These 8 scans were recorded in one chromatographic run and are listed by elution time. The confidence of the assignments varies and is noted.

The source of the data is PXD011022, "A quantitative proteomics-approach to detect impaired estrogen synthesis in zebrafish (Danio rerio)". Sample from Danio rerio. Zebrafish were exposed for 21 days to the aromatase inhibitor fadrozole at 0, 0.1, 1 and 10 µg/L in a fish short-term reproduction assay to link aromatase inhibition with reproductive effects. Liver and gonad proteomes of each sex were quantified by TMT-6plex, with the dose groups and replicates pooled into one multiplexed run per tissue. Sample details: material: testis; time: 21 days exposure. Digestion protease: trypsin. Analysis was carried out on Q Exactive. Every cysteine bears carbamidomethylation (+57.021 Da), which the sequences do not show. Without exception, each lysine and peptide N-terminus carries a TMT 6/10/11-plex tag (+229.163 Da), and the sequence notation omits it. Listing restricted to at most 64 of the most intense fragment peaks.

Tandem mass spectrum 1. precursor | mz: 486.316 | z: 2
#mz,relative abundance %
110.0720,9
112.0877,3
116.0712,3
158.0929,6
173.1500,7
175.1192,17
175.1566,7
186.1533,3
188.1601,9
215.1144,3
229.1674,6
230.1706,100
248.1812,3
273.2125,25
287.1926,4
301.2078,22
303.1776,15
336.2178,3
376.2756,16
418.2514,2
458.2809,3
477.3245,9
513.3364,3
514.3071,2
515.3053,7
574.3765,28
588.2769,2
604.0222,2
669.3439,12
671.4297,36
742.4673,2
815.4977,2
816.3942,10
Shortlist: no reliable match

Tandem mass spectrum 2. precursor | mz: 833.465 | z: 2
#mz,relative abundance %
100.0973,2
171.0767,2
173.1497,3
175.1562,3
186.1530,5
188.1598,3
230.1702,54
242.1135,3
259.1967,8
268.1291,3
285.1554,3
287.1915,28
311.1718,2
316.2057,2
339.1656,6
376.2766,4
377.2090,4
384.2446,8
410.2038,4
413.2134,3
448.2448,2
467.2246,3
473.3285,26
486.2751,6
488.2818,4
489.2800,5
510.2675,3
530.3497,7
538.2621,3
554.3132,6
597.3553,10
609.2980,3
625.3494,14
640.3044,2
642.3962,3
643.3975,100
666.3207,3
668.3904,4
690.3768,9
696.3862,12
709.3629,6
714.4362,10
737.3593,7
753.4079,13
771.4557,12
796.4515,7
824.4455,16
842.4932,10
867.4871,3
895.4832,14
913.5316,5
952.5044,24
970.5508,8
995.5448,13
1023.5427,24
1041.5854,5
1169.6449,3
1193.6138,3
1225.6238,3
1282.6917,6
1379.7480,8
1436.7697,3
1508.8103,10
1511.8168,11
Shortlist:
1. GPPGSSGAAGPPGAK [about even, 40%]
What each peak is: 230.17 cleaved tag | 287.19 b1 | 625.35 b5 | 597.36 a5 | 690.38 y14 2+ | 384.24 b2 | 259.20 a1 | 1379.75 y14 | 1282.69 y13 | 1041.59 y10 | 376.28 y1

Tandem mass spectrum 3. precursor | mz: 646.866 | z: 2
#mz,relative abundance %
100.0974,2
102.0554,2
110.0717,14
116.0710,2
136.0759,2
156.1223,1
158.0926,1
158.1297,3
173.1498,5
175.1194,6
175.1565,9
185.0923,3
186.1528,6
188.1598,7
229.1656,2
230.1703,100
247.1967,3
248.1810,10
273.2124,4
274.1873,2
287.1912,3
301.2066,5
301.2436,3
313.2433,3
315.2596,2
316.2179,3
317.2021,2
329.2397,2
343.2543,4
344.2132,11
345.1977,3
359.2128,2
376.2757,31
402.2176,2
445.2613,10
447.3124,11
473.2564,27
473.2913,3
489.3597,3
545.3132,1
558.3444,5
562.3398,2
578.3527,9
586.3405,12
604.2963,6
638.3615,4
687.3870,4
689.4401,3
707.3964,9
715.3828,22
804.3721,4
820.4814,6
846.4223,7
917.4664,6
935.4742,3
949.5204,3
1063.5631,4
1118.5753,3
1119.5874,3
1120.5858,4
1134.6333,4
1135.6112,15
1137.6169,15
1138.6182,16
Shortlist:
1. NEIEMAK [highly likely, 90%]
What each peak is: 230.17 cleaved tag | 376.28 y1 | 473.26 b2 | 715.38 b4 | 586.34 b3 | 344.21 b1 | 447.31 y2 | 445.26 a2 | 578.35 y3 | 707.40 y4 | 846.42 b5 | 917.47 b6 | 820.48 y5 | 558.34 a3 | 687.39 a4 | 316.22 a1 | 949.52 y6 | 345.20 y4-H2O 2+ | 102.06 imm. E

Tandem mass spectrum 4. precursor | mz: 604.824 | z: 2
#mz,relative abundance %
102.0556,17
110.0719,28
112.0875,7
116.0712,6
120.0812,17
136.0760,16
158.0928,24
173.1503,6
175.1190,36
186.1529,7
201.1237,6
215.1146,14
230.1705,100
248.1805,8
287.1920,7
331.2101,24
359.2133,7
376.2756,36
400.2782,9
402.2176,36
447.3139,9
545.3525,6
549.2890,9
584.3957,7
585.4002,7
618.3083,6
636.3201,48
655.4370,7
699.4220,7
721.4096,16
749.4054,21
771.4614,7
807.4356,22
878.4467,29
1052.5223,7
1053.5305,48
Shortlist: no peptide assigned

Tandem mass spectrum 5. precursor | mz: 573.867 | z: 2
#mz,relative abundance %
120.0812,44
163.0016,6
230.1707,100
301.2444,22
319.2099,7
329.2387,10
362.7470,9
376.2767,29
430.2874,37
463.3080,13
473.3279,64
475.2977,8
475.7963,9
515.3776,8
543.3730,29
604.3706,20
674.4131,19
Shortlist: unidentified

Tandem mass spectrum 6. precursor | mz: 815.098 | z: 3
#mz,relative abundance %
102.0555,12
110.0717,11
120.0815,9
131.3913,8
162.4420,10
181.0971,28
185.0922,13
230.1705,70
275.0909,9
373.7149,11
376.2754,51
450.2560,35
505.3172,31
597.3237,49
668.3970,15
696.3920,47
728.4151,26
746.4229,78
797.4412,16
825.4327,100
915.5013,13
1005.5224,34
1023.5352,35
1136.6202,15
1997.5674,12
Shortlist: not identified

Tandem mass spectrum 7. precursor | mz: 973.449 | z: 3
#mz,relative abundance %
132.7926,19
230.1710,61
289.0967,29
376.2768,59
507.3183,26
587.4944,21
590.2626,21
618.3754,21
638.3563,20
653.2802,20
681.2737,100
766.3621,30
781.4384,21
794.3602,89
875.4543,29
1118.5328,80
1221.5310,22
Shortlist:
1. CMCLPGSEGVACQIIDMEMMK [highly likely, 90%]
What each peak is: 681.27 b3 | 794.36 b4 | 230.17 cleaved tag | 376.28 y1 | 766.36 a4 | 289.10 internal CQ | 507.32 y2 | 1221.53 b9 | 653.28 a3 | 638.36 y3

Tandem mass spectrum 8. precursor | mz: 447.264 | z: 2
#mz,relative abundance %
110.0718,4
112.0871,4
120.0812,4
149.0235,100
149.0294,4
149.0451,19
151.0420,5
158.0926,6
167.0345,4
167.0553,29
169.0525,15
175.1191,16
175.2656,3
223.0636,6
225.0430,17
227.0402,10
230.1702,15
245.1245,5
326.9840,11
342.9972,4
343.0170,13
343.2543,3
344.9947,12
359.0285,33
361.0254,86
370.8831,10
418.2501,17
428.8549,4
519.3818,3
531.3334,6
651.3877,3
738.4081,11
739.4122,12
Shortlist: unknown